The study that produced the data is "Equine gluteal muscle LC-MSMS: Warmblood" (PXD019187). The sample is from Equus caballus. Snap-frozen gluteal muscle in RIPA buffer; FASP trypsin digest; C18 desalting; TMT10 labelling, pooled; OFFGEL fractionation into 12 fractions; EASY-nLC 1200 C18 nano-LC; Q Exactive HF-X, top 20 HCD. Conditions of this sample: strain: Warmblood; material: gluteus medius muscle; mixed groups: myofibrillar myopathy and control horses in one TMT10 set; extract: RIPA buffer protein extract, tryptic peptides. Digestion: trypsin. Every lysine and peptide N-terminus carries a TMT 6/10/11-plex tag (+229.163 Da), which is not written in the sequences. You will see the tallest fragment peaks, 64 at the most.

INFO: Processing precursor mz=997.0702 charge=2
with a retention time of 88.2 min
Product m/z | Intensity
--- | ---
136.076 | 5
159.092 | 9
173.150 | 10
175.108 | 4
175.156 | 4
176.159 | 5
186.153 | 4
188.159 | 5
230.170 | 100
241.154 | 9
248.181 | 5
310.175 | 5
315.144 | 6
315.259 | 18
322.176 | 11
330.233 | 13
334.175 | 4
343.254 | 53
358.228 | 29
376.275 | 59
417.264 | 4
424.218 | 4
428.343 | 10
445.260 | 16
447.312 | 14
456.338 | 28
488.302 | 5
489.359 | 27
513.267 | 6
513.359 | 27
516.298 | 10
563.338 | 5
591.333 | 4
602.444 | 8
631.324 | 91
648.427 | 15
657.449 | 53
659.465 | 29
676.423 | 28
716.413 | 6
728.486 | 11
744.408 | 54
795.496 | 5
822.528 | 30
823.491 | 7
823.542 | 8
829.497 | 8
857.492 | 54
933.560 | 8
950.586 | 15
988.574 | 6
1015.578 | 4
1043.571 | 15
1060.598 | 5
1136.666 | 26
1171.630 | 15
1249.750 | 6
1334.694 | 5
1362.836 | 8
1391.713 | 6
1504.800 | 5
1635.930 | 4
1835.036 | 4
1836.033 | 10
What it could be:
- QSADLIWQYGLLK (99%)
Modified residues: only the fixed ones; Molecular formula: C88[13C]8H151N19[15N]2O24; Monoisotopic mass: 1992.1450 Da; Precursor error: -9.6 ppm; Intensity explained: 65%; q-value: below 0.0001; Species: Equus caballus; Order not fixed by the main ion series: none
Peaks accounted for: 136.08 imm(Y) | 159.09 imm(W) | 230.17 intact tag | 315.14 internal WQ | 330.23 a1 | 334.18 internal YGL | 358.23 b1 | 376.28 y1 | 417.26 a2 | 445.26 b2 | 488.30 a3 | 489.36 y2 | 516.30 b3 | 602.44 y3 | 631.32 b4 | 659.47 y4 | 716.41 a5 | 744.41 b5 | 822.53 y5 | 823.54 y5 13C | 829.50 a6 | 857.49 b6 | 933.56 y6-NH3 | 950.59 y6 | 988.57 precursor-NH3²⁺ | 1015.58 a7 | 1043.57 b7 | 1136.67 y7 | 1171.63 b8 | 1249.75 y8 | 1334.69 b9 | 1362.84 y9 | 1391.71 b10 | 1504.80 b11 | 1635.93 y12